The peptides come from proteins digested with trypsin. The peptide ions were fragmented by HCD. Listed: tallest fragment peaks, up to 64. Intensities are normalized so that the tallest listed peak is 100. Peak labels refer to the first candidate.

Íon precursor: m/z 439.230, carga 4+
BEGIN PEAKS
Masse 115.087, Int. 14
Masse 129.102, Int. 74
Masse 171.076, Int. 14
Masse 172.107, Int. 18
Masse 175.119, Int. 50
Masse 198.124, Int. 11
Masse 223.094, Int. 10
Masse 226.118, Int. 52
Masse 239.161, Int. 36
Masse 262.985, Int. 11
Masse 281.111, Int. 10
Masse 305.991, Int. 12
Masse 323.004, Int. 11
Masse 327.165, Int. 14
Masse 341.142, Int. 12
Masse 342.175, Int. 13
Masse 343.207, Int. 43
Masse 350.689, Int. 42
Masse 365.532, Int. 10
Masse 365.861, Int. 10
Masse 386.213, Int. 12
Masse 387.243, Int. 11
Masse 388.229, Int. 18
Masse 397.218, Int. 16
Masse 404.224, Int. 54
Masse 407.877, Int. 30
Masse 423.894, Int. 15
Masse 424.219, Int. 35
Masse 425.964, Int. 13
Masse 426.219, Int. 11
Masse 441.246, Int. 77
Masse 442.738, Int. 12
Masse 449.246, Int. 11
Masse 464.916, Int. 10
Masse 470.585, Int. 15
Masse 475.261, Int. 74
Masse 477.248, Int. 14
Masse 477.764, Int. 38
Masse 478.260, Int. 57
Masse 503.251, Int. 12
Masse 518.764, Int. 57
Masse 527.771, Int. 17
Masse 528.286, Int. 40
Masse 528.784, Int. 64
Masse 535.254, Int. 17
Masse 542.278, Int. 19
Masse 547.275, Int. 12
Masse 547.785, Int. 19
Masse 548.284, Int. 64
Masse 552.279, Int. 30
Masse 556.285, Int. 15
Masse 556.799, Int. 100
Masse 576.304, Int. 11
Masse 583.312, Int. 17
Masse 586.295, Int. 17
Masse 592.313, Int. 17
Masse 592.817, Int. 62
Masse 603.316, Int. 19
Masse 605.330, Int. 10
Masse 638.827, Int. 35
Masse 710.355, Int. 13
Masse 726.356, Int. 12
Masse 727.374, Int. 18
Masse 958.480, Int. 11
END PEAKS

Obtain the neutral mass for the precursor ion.
The expression (m/z − 1.00728) × 4 evaluates to 1752.891 Da.

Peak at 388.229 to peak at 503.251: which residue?
The peaks are 115.022 apart, matching aspartate (D) with residue mass 115.027.

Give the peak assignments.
{"y1 +R": 175.119, "y3 +VN": 388.229, "y4 +D": 503.251, "y7++ +RPQ": 442.738, "y8++ +A": 478.260, "y9++ +T": 528.784, "y11++ +AG": 592.817, "y13+++ +PQ": 470.585, "y6-H2O": 710.355, "y10-H2O++": 548.284, "b3-H2O": 327.165, "b4-H2O": 424.219, "b5-H2O": 552.279, "int(GTAR)": 386.213, "int(SKPQ)": 441.246}

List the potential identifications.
{"ESKPQAGTARPQDVNR": "99%"}